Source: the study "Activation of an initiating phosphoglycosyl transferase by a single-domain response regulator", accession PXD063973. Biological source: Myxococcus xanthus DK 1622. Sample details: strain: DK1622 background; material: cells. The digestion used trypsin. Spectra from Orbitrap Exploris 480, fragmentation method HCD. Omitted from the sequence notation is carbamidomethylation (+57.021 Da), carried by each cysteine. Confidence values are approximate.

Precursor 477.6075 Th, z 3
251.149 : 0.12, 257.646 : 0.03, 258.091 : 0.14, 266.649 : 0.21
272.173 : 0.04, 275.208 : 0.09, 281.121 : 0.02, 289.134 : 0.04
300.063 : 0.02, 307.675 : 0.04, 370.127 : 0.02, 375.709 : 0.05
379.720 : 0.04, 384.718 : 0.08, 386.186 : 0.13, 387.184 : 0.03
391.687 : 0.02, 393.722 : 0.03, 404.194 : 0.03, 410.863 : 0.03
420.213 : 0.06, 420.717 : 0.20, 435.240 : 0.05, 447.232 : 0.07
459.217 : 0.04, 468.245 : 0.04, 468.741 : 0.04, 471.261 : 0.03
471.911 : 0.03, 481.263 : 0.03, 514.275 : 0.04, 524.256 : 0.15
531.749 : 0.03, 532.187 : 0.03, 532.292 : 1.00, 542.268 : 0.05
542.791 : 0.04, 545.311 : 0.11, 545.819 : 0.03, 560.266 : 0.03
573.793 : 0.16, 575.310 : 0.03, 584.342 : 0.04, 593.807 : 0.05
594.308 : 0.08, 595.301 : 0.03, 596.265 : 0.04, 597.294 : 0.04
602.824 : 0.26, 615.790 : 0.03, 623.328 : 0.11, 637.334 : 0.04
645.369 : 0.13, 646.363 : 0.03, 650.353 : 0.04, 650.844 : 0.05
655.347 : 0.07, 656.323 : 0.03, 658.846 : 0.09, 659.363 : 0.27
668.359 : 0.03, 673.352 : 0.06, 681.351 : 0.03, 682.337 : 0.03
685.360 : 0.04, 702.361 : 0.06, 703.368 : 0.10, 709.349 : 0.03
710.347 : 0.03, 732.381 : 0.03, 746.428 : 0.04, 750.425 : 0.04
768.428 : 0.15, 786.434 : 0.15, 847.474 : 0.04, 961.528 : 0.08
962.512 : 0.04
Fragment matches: y2+ (275.21); y3+ (435.24); y4+ (532.29); y4++ (266.65); y5+ (645.37); y6+ (746.43); y7+ (847.47); y8+ (961.53); y8++ (481.26); y9++ (545.31); y10++ (602.82); y11++ (659.36); b5+ (584.34); b7+ (786.43); b7++ (393.72); y10-H2O++ (593.81); y10-NH3++ (594.31); y11-H2O++ (650.35); y11-NH3++ (650.84); b6-NH3+ (668.36); b7-H2O+ (768.43); b7-H2O++ (384.72); int. PC (258.09); int. CK (289.13); int. PCK (386.19); int. IDKN (471.26)
Putative peptide: IIDKNTTIPCKK
Match probability: 0.99
Formula: C62H111N17O19S
Precursor mass error: +3.1 ppm
Bonds covered: 10 of 11
Source protein: Chaperone protein DnaK (dnaK, P95334)
Residues: 410-421
Order taken from the database: none